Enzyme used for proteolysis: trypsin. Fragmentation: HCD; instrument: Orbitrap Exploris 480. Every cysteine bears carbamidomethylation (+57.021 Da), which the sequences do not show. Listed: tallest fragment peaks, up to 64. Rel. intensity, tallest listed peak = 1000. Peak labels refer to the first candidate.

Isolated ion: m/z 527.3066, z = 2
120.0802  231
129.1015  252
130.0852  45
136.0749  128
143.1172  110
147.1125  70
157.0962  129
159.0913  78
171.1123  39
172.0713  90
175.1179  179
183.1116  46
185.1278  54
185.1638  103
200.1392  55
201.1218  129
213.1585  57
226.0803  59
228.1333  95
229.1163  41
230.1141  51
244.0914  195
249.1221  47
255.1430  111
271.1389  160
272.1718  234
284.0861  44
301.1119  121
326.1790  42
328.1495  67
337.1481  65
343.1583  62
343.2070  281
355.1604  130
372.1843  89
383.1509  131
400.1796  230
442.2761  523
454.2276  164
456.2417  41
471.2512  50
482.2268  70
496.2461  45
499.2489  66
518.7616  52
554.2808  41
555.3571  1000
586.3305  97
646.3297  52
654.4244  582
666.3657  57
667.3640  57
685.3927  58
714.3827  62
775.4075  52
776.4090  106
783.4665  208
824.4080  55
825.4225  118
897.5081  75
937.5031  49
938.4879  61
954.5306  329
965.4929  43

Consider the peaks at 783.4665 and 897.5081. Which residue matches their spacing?
Peak-to-peak difference 114.0416; matches asparagine (N), residue mass 114.0429.

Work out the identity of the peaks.
175.1179: y1 +R | 272.1718: y2 +P | 343.2070: y3 +A | 442.2761: y4 +V | 555.3571: y5 +I | 654.4244: y6 +V | 783.4665: y7 +E | 897.5081: y8 +N | 954.5306: y9 +G | 157.0962: b2 +VG | 271.1389: b3 +N | 400.1796: b4 +E | 499.2489: b5 +V | 255.1430: y2-NH3 | 326.1790: y3-NH3 | 937.5031: y9-NH3 | 383.1509: b4-NH3 | 482.2268: b5-NH3 | 129.1015: a2 | 372.1843: a4 | 471.2512: a5 | 143.1172: int(VA-CO) | 171.1123: int(VA) | 172.0713: int(GN) | 185.1638: int(VI-CO) | 201.1218: int(EV-CO) | 213.1585: int(VI) | 226.0803: int(NE-H2O) | 229.1163: int(EV) | 244.0914: int(NE) | 301.1119: int(GNE) | 343.1583: int(NEV) | 456.2417: int(NEVI)

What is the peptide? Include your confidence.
{"VGNEVIVAPR": 0.99}

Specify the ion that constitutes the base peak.
Peak at m/z 555.3571, assigned y5: the last 5 residues (IVAPR), charge 1+.